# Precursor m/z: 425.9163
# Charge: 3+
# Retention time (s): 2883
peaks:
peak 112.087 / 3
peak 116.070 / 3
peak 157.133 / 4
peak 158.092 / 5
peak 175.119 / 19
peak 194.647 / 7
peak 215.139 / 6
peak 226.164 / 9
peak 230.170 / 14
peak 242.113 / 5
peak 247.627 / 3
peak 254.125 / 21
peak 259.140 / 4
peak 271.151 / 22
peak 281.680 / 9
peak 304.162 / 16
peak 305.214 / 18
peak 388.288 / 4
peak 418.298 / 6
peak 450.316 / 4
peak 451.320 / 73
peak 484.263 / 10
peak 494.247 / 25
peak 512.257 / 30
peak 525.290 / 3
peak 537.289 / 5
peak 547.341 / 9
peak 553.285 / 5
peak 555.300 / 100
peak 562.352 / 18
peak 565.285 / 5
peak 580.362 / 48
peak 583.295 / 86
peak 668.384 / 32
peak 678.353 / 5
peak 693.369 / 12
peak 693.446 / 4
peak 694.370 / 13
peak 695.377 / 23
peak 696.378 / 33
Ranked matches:
  NRPGSALEK(+304.21), 99%
PTMs: a TMTpro tag on K9
Formula: C48[13C]7H95N15[15N]2O17
Precursor error: +0.3 ppm
Explained intensity: 77%
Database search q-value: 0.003
Organism: Homo sapiens
Residues the ladder does not order: N1-R2, P3-S5
Ion assignments:
112.087 → Imm-R-17
226.164 → y1^2
242.113 → int PGS
247.627 → b5-18^2
254.125 → b2-17
271.151 → b2
281.680 → y2-18^2
305.214 → intact tag
451.320 → y1
484.263 → a5
494.247 → b5-18
512.257 → b5
555.300 → a6
562.352 → y2-18
565.285 → b6-18
580.362 → y2
583.295 → b6
668.384 → a7
693.446 → y3
696.378 → b7

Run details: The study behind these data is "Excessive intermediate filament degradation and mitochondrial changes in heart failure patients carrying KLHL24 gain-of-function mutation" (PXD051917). The sample was sourced from Homo sapiens. Protease used: trypsin. Which instrument and fragmentation? Orbitrap Exploris 480 and HCD.